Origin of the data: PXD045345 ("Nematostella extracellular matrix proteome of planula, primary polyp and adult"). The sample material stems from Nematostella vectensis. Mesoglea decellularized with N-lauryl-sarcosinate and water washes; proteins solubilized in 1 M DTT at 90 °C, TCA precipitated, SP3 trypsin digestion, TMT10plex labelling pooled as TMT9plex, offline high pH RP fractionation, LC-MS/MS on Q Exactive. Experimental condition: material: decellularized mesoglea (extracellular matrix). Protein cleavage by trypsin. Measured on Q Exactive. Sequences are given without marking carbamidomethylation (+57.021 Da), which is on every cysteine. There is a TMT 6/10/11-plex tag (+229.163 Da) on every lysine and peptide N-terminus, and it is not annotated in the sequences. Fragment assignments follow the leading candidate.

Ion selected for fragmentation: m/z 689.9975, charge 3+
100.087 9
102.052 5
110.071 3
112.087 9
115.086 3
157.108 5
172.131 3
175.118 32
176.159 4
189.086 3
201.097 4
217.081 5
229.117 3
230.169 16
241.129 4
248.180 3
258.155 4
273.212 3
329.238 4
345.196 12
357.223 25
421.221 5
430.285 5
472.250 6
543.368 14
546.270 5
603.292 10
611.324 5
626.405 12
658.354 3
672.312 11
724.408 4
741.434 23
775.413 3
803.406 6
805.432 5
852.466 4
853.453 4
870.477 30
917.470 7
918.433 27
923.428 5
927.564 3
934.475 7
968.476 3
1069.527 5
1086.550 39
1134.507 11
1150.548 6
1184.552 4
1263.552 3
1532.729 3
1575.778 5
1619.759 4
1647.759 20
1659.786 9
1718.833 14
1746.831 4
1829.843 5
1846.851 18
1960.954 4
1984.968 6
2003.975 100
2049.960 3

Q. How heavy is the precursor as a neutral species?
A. 2066.971 Da, the result of (m/z minus 1.00728) times 3.

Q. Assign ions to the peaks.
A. 175.118: y1, 421.221: y3, 805.432: y6, 934.475: y7, 1150.548: y9, 345.196: b1, 546.270: b3, 603.292: b4, 803.406: b6, 918.433: b7, 1134.507: b9, 1263.552: b10, 1532.729: b12, 1647.759: b13, 1746.831: b14, 157.108: y1-H2O, 258.155: y2-CH4SO, 357.223: y3-CH4SO, 472.250: y4-CH4SO, 741.434: y6-CH4SO, 870.477: y7-CH4SO, 1086.550: y9-CH4SO, 1659.786: y15-CH4SO, 672.312: b5-H2O, 775.413: a6, 1619.759: a13, 1718.833: a14, 112.087: immonium R-NH3, 230.169: intact tag

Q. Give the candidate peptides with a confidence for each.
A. DNSGSIDTDELRDVM[Oxidation]R, 99%

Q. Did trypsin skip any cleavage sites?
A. Number missed: 1, directly after R12.

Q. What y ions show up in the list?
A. y1, y3, y6, y7 and y9.